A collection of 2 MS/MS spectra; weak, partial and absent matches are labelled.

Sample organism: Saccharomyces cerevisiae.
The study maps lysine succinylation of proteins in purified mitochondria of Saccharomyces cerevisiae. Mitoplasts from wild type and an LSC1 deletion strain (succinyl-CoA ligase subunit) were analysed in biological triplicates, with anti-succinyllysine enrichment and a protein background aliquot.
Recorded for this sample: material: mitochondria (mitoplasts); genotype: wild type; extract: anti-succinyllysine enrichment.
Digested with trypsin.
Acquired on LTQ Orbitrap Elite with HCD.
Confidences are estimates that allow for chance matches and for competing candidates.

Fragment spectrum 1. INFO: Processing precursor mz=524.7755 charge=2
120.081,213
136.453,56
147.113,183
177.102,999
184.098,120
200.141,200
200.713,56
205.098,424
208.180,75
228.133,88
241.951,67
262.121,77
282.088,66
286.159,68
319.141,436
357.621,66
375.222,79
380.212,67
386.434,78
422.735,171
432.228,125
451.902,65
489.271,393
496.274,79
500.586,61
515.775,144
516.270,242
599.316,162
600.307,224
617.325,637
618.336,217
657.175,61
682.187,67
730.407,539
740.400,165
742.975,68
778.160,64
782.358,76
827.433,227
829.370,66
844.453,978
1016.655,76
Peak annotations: 120.081 (F immonium), 147.113 (y1), 177.102 (a2), 200.141 (int. NL-CO), 205.098 (b2), 228.133 (int. NL), 262.121 (int. FN), 319.141 (b3), 375.222 (y2), 422.735 (y6²⁺), 432.228 (b4), 489.271 (y3), 515.775 (precursor-H2O²⁺), 516.270 (precursor-NH3²⁺), 599.316 (y4-H2O), 600.307 (y4-NH3), 617.325 (y4), 730.407 (y5), 827.433 (y6-NH3), 844.453 (y6)
Peptide: GFNLQNK[+100.0160]K
ID confidence: favoured
Other possibilities: GFNLQNKK[+100.0160], outside chance
The doubt is over which residue is modified.
Protein's organism: Saccharomyces cerevisiae

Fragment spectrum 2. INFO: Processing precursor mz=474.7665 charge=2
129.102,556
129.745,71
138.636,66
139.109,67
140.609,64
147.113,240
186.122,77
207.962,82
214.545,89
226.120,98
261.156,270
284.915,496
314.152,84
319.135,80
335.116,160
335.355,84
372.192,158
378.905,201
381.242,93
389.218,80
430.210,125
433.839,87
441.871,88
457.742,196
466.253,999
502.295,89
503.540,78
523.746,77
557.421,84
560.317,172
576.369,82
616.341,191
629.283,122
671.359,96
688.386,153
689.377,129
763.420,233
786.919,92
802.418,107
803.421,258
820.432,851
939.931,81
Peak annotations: 129.102 (y1-H2O), 147.113 (y1), 186.122 (b2), 261.156 (y2), 372.192 (y3-NH3), 389.218 (y3), 430.210 (b4-NH3), 466.253 (precursor-NH3²⁺), 502.295 (y4), 560.317 (b5), 616.341 (y5), 671.359 (b6-NH3), 688.386 (b6), 763.420 (y6), 802.418 (b7), 820.432 (y7)
Peptide: KGFNLQNK
ID confidence: secure
Other possibilities: n/a
Precursor error: -0.4 ppm | Bond coverage: 7 of 7 | Protein's organism: Saccharomyces cerevisiae